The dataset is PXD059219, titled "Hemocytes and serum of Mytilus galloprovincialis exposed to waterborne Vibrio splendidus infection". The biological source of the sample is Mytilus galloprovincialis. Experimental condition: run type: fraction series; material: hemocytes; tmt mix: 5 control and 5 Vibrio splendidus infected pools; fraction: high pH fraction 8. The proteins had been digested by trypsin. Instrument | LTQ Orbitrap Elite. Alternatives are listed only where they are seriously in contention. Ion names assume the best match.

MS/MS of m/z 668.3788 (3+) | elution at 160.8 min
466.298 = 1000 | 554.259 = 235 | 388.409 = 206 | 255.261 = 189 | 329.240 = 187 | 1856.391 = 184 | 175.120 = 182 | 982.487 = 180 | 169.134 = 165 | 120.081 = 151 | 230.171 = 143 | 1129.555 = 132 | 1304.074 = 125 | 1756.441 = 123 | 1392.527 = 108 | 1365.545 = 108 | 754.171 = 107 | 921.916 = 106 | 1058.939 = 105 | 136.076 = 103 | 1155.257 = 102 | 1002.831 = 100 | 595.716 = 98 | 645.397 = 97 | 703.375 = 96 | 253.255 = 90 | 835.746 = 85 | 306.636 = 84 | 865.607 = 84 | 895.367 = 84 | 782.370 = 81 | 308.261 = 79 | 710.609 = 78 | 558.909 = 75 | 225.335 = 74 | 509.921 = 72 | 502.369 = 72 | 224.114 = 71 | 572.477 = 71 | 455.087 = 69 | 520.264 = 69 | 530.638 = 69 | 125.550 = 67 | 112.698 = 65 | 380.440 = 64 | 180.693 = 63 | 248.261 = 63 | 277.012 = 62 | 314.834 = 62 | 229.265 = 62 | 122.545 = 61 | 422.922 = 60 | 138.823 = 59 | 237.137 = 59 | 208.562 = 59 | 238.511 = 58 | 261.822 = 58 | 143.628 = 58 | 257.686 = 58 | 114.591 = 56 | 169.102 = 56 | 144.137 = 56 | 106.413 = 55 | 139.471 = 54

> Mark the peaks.
y1 +R at 175.120; y4 +SYE at 554.259; y6 +ID at 782.370; y8 +SI at 982.487; y9 +F at 1129.555; b1 +(+229.16)-V at 329.240; b2 +H at 466.298; F immonium at 120.081; Y immonium at 136.076; cleaved tag at 230.171

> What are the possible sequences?
(+229.16)-VHPVVLFSIIDSYER
Conf.: 0.99

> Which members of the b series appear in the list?
b1 and b2.